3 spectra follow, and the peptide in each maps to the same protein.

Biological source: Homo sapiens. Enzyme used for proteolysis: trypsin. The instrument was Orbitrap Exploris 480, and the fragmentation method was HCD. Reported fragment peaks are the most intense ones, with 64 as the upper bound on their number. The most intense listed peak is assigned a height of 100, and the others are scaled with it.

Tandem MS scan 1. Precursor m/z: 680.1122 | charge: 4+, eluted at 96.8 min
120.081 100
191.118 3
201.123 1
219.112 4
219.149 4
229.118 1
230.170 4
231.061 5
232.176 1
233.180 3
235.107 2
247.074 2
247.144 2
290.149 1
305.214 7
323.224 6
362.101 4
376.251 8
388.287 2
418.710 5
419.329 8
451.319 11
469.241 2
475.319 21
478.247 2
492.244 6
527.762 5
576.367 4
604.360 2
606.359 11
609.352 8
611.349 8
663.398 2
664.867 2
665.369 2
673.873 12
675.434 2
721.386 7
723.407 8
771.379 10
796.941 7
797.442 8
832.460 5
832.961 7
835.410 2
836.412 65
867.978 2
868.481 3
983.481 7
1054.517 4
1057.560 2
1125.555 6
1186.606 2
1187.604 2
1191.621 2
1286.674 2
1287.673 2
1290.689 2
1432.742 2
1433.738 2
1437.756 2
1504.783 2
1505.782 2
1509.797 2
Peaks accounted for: immonium F at 120.081, b5 at 836.412, b2 at 475.319, y5 2+ at 673.873, y1 at 451.319, b3 at 606.359, y3 at 771.379, y7 2+ isotope at 797.442, y6 2+ at 723.407, b1 at 376.251, y2 at 611.349, b4 at 721.386, b6 at 983.481, intact tag at 305.214, y7 2+ at 796.941, y8 2+ isotope at 832.961, b8 at 1125.555, internal DD at 231.061, y8 2+ at 832.460, b7 at 1054.517, internal MDD at 362.101, internal FA at 219.112, internal FV-CO at 219.149, internal E[Methyl]K[TMTpro] at 576.367, y9 2+ isotope at 868.481, internal FA-CO at 191.118, y9 2+ at 867.978, internal VE[Methyl]K[TMTpro] at 675.434, y5-H2O 2+ isotope at 665.369, internal FV at 247.144, y5-H2O 2+ at 664.867, internal MD at 247.074, internal FAA at 290.149
Suggested sequence: [TMTpro]-AVMDDFAAFVE[Methyl]K[TMTpro]C[Carbamidomethyl]C[Carbamidomethyl]K[TMTpro]
Match confidence: 90%
Competing matches: nothing close

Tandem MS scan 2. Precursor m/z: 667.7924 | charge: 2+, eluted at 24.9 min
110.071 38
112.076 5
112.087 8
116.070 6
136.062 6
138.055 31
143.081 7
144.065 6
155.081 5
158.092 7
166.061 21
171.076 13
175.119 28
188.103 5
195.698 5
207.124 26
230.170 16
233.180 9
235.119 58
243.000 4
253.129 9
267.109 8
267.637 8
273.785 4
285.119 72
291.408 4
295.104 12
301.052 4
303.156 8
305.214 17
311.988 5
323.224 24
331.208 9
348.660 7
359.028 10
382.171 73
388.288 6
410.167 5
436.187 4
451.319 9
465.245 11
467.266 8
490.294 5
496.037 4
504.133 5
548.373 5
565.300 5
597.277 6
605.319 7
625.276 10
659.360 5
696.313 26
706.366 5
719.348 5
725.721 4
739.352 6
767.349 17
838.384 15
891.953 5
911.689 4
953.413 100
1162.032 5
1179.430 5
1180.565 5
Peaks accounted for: b6 at 953.413, y3 at 382.171, y2 at 285.119, internal PH at 235.119, immonium H at 110.071, internal PH-CO at 207.124, b3 at 696.313, b4 at 767.349, intact tag at 305.214, b5 at 838.384, b1 at 465.245, b2 at 625.276, y2-H2O at 267.109, internal AA at 143.081, a2 at 597.277, a4 at 739.352
Suggested sequence: [TMTpro]-C[Carbamidomethyl]C[Carbamidomethyl]AAADPHE
Match confidence: 99%
Competing matches: nothing close

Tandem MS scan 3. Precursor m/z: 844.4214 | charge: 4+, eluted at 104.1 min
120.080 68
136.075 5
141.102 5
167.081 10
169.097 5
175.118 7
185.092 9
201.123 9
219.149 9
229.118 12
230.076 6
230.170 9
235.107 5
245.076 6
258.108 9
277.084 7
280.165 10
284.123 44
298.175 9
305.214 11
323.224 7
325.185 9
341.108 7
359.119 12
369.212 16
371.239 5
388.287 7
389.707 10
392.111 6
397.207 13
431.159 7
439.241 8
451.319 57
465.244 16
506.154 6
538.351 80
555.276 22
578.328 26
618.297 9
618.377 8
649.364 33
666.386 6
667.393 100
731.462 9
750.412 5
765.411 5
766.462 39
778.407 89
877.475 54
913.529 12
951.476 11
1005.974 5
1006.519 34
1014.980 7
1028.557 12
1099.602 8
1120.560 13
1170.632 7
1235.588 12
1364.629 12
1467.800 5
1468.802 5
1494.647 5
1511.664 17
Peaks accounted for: y3 at 667.393, b4 at 778.407, y2 at 538.351, immonium F at 120.080, y1 at 451.319, b5 at 877.475, internal PAD at 284.123, y4 at 766.462, b6 at 1006.519, b3 at 649.364, b2 at 578.328, internal PSLAAD at 555.276, b10 at 1511.664, internal PSLA at 369.212, b1 at 465.244, b7 at 1120.560, internal PADL at 397.207, y5 at 913.529, b8 at 1235.588, internal EV at 229.118, y6 at 1028.557, b9 at 1364.629, internal END at 359.119, intact tag at 305.214, internal PS-H2O at 167.081, internal LPS-H2O at 280.165, internal LPS at 298.175, internal AAD at 258.108, internal SL at 201.123, internal PS at 185.092, y7 at 1099.602, internal END-H2O at 341.108, y8 at 1170.632, internal M[Oxidation]PAD at 431.159, internal EM[Oxidation] at 277.084, internal DEM[Oxidation] at 392.111, internal NDEM[Oxidation] at 506.154, internal DE at 245.076, internal ND at 230.076, a4 at 750.412, y11 isotope at 1468.802, internal PA at 169.097, y11 at 1467.800, b10-NH3 at 1494.647, internal PA-CO at 141.102
Suggested sequence: [TMTpro]-C[Carbamidomethyl]IAEVENDEM[Oxidation]PADLPSLAADFVESK[TMTpro]
Match confidence: 95%
Competing matches: nothing close

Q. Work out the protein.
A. Albumin (ALB, P02768).

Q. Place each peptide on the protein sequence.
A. CIAEVENDEMPADLPSLAADFVESK (313-337), CCAAADPHE (384-392), AVMDDFAAFVEKCCK (570-584).

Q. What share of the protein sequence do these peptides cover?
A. 49 of 609 residues; coverage 8%.